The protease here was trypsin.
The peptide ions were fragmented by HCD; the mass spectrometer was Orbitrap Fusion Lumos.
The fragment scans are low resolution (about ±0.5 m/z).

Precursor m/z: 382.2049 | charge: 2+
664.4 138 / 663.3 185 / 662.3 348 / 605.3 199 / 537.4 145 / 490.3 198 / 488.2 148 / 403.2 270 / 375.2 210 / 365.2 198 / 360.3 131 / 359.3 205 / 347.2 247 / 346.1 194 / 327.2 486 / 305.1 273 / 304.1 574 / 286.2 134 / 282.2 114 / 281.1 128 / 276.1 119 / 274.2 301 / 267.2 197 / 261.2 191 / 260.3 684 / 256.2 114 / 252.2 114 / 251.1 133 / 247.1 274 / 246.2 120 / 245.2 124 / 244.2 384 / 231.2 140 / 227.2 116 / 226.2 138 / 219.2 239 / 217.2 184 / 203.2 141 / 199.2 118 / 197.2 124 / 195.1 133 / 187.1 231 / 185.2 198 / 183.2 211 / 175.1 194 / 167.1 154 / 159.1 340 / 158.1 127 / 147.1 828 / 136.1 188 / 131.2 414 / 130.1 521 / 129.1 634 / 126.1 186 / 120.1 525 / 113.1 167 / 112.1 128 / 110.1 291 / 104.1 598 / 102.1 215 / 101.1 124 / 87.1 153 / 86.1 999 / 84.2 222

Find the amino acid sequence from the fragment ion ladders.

Neutral mass 762.395 Da (precursor m/z 382.2049, 2+).

We read the y series from the C-terminus, starting from water plus a proton (19.018):
y1 147.1: +128.1 = K/Q
y2 260.3: +113.2 = L/I
y3 359.3: +99.0 = V
y4 490.3: +131.0 = M
y5 605.3: +115.0 = D
y6 662.3: +57.0 = G
Remaining mass between the last y ion and MH+: 101.1 = T

The b-ion series, read from the N-terminus, with a start of 1.007 (one proton):
b2 159.1: +158.1 = a gap that may be A + S, or G + T (this step gives no order)
b3 274.2: +115.1 = D

The matched sequence, TGDMVLK, has a theoretical mass of 762.395 Da. The mass differences alone cannot distinguish L from I or K from Q.

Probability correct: 99%
Identified fragments: {"86.1": "imm. L/I", "104.1": "imm. M", "129.1": "y1-H2O", "147.1": "y1", "159.1": "b2", "256.2": "b3-H2O", "260.3": "y2", "274.2": "b3", "359.3": "y3", "490.3": "y4", "605.3": "y5", "662.3": "y6", "663.3": "y6 isotope"}